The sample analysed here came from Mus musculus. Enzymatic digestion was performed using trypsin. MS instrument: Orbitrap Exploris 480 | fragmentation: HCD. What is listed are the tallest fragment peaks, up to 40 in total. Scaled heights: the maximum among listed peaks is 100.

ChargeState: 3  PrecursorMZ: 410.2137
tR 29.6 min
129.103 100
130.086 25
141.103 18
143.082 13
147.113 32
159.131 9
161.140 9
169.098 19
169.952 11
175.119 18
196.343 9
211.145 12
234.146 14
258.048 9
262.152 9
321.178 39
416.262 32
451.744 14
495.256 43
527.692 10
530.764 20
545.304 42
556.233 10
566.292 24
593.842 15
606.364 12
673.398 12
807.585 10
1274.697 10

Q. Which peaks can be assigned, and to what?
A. y1 +R 175.119, y4 +AVA 416.262, y5 +E 545.304, y6 +K 673.398, y9++ +GGD 451.744, y10++ +S 495.256, y12++ +AA 566.292, b2 +PA 169.098, b7 556.233, a2 141.103, internal AA 143.082

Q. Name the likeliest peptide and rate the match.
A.
1) PAASGGDKEAVAR, probability 99%